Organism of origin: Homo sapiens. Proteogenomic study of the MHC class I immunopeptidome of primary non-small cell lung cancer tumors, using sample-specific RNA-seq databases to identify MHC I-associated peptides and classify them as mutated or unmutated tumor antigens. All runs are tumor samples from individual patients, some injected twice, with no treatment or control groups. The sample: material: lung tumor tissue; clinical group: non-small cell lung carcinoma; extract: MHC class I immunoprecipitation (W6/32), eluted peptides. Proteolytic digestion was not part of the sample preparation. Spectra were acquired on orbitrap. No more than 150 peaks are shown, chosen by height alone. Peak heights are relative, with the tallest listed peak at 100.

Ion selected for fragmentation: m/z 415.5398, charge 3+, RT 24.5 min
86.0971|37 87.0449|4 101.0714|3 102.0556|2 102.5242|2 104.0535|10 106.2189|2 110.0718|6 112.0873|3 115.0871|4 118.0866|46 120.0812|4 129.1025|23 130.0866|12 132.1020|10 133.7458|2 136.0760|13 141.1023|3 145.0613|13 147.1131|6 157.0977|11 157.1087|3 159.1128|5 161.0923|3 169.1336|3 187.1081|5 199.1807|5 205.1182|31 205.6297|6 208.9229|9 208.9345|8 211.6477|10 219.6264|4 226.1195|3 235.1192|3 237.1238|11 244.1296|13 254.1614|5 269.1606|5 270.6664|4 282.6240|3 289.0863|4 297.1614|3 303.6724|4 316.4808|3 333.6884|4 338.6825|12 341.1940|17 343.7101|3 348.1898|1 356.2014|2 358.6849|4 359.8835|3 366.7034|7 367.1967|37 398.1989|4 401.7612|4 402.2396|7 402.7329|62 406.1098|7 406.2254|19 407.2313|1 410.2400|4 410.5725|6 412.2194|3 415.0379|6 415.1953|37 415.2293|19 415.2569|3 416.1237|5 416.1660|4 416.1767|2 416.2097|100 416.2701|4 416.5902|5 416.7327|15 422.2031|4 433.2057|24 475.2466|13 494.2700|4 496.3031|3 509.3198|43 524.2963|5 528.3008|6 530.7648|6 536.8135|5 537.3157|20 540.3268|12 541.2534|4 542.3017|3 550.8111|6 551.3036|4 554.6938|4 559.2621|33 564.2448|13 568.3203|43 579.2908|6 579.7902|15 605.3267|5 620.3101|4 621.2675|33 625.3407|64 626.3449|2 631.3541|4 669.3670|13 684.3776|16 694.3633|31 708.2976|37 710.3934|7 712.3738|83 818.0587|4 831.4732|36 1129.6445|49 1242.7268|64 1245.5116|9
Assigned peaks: 433.2057 -> y3+, 564.2448 -> y4+, 282.6240 -> y4++, 621.2675 -> y5+, 708.2976 -> y6+, 530.7648 -> y9++, 579.2908 -> y10++, 341.1940 -> b3+, 219.6264 -> b4++, 537.3157 -> b5+, 269.1606 -> b5++, 415.1953 -> y3-H2O+, 303.6724 -> b6-H2O++, 398.1989 -> b8-NH3++, 157.0977 -> a2+, 509.3198 -> a5+, 102.0556 -> imm E, 104.0535 -> imm M, 112.0873 -> imm R-NH3
Best candidate: SPRPVSGMERE
Reliability: confident
Modifications: none
Molecular formula: C50H85N17O18S
Monoisotopic mass: 1243.5979 Da
Mass error: -0.3 ppm
Bond coverage: 8 of 10
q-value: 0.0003
Protein: Casein kinase I isoform delta (CSNK1D, P48730)
Residues: 356-366
Organism: Homo sapiens